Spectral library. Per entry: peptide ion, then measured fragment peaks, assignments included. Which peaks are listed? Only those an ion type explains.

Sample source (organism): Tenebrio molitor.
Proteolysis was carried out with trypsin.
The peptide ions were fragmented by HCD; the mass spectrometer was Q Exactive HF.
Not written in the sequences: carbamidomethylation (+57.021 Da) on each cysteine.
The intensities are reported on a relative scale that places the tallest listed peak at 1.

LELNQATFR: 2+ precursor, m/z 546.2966
Peak: 120.0809, Intensity: 0.556 <immonium F>
Peak: 145.0967, Intensity: 0.063 <AT-CO internal>
Peak: 158.0921, Intensity: 0.053 <y1-NH3>
Peak: 173.0921, Intensity: 0.079 <AT internal>
Peak: 175.1195, Intensity: 0.441 <y1>
Peak: 215.1389, Intensity: 0.798 <a2>
Peak: 243.1090, Intensity: 0.053 <NQ internal>
Peak: 243.1337, Intensity: 0.727 <b2>
Peak: 322.1886, Intensity: 0.089 <y2>
Peak: 423.2365, Intensity: 0.196 <y3>
Peak: 494.2728, Intensity: 0.347 <y4>
Peak: 605.3008, Intensity: 0.064 <y5-NH3>
Peak: 622.3306, Intensity: 0.302 <y5>
Peak: 719.3456, Intensity: 0.112 <y6-NH3>
Peak: 736.3731, Intensity: 0.697 <y6>
Peak: 832.4278, Intensity: 0.100 <y7-NH3>
Peak: 849.4576, Intensity: 1.000 <y7>
Peak: 960.4847, Intensity: 0.057 <y8-H2O>
Peak: 961.4780, Intensity: 0.085 <y8-NH3>
Peak: 978.4991, Intensity: 0.234 <y8>
Assignment confidence: near certain

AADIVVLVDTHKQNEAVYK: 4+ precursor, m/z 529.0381
Peak: 110.0716, Intensity: 0.273 <immonium H>
Peak: 115.0869, Intensity: 0.724 <a2>
Peak: 129.1024, Intensity: 1.000 <y1-H2O>
Peak: 130.0863, Intensity: 0.317 <y1-NH3>
Peak: 136.0758, Intensity: 0.859 <immonium Y>
Peak: 143.0816, Intensity: 0.517 <b2>
Peak: 147.1127, Intensity: 0.666 <y1>
Peak: 258.1088, Intensity: 0.435 <b3>
Peak: 300.1544, Intensity: 0.374 <ADI internal>
Peak: 310.1758, Intensity: 0.479 <y2>
Peak: 328.1879, Intensity: 0.238 <DIV internal>
Peak: 399.2244, Intensity: 0.168 <ADIV internal>
Peak: 666.8328, Intensity: 0.205 <y11(2+)>
Peak: 716.3625, Intensity: 0.457 <y12(2+)>
Peak: 772.9083, Intensity: 0.580 <y13(2+)>
Peak: 822.4456, Intensity: 0.401 <y14(2+)>
Peak: 979.5223, Intensity: 0.170 <y8>
Assignment confidence: near certain

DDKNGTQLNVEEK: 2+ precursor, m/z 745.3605
Peak: 129.1026, Intensity: 1.000 <y1-H2O>
Peak: 130.0862, Intensity: 0.120 <y1-NH3>
Peak: 147.1130, Intensity: 0.265 <y1>
Peak: 258.1449, Intensity: 0.207 <y2-H2O>
Peak: 269.1248, Intensity: 0.075 <GTQ-H2O internal>
Peak: 276.1552, Intensity: 0.203 <y2>
Peak: 287.1357, Intensity: 0.203 <GTQ internal>
Peak: 341.1438, Intensity: 0.086 <b3-H2O>
Peak: 387.1881, Intensity: 0.189 <y3-H2O>
Peak: 400.2193, Intensity: 0.194 <GTQL internal>
Peak: 405.1979, Intensity: 0.125 <y3>
Peak: 455.1881, Intensity: 0.082 <b4-H2O>
Peak: 456.1717, Intensity: 0.100 <b4-NH3>
Peak: 473.1970, Intensity: 0.085 <b4>
Peak: 504.2651, Intensity: 0.073 <y4>
Peak: 618.3131, Intensity: 0.225 <y5>
Peak: 621.8217, Intensity: 0.100 <y11-NH3(2+)>
Peak: 630.3381, Intensity: 0.155 <y11(2+)>
Peak: 687.8418, Intensity: 0.090 <y12(2+)>
Peak: 731.3959, Intensity: 0.146 <y6>
Peak: 736.3477, Intensity: 0.087 <parent-H2O(2+)>
Peak: 736.8488, Intensity: 0.169 <parent-NH3(2+)>
Peak: 859.4440, Intensity: 0.080 <y7>
Peak: 960.4868, Intensity: 0.082 <y8>
Peak: 1017.5170, Intensity: 0.297 <y9>
Peak: 1114.5259, Intensity: 0.065 <y10-NH3>
Peak: 1131.5643, Intensity: 0.337 <y10>
Assignment confidence: near certain

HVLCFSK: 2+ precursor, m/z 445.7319
Peak: 110.0718, Intensity: 1.000 <immonium H>
Peak: 120.0812, Intensity: 0.361 <immonium F>
Peak: 129.1026, Intensity: 0.571 <y1-H2O>
Peak: 130.0867, Intensity: 0.240 <y1-NH3>
Peak: 133.0430, Intensity: 0.087 <immonium C(cam)>
Peak: 147.1131, Intensity: 0.404 <y1>
Peak: 209.1401, Intensity: 0.706 <a2>
Peak: 216.1344, Intensity: 0.073 <y2-H2O>
Peak: 234.1451, Intensity: 0.208 <y2>
Peak: 237.1349, Intensity: 0.384 <b2>
Peak: 274.1223, Intensity: 0.153 <LC internal>
Peak: 332.2104, Intensity: 0.127 <b3-H2O>
Peak: 350.2191, Intensity: 0.090 <b3>
Peak: 373.1904, Intensity: 0.064 <VLC internal>
Peak: 381.2137, Intensity: 0.193 <y3>
Peak: 395.1393, Intensity: 0.049 <CFS internal>
Peak: 510.2509, Intensity: 0.161 <b4>
Peak: 541.2448, Intensity: 0.128 <y4>
Peak: 629.3204, Intensity: 0.048 <a5>
Peak: 654.3291, Intensity: 0.378 <y5>
Peak: 657.3219, Intensity: 0.056 <b5>
Peak: 753.3978, Intensity: 0.214 <y6>
Assignment confidence: near certain

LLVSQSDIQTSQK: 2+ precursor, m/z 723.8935
Peak: 129.1024, Intensity: 0.737 <y1-H2O>
Peak: 130.0867, Intensity: 0.147 <y1-NH3>
Peak: 147.1127, Intensity: 0.272 <y1>
Peak: 199.1805, Intensity: 0.767 <a2>
Peak: 227.1753, Intensity: 1.000 <b2>
Peak: 326.2437, Intensity: 0.088 <b3>
Peak: 362.2034, Intensity: 0.113 <y3>
Peak: 463.2529, Intensity: 0.211 <y4>
Peak: 591.3149, Intensity: 0.179 <y5>
Peak: 704.3896, Intensity: 0.115 <y6>
Peak: 819.4179, Intensity: 0.180 <y7>
Peak: 906.4529, Intensity: 0.426 <y8>
Peak: 1017.4839, Intensity: 0.092 <y9-NH3>
Peak: 1034.5222, Intensity: 0.145 <y9>
Peak: 1103.5415, Intensity: 0.094 <y10-H2O>
Peak: 1104.5243, Intensity: 0.147 <y10-NH3>
Peak: 1121.5446, Intensity: 0.674 <y10>
Peak: 1220.6167, Intensity: 0.368 <y11>
Assignment confidence: near certain

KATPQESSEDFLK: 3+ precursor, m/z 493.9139
Peak: 120.0810, Intensity: 1.000 <immonium F>
Peak: 129.1024, Intensity: 0.596 <y1-H2O>
Peak: 130.0864, Intensity: 0.181 <y1-NH3>
Peak: 147.1128, Intensity: 0.280 <y1>
Peak: 183.1129, Intensity: 0.062 <b2-NH3>
Peak: 200.1398, Intensity: 0.077 <b2>
Peak: 260.1965, Intensity: 0.120 <y2>
Peak: 301.1877, Intensity: 0.114 <b3>
Peak: 332.1077, Intensity: 0.103 <SED internal>
Peak: 404.1932, Intensity: 0.111 <y7-H2O(2+)>
Peak: 522.2908, Intensity: 0.070 <y4>
Peak: 526.2961, Intensity: 0.063 <b5>
Peak: 738.3661, Intensity: 0.107 <y6>
Peak: 825.4000, Intensity: 0.088 <y7>
Assignment confidence: near certain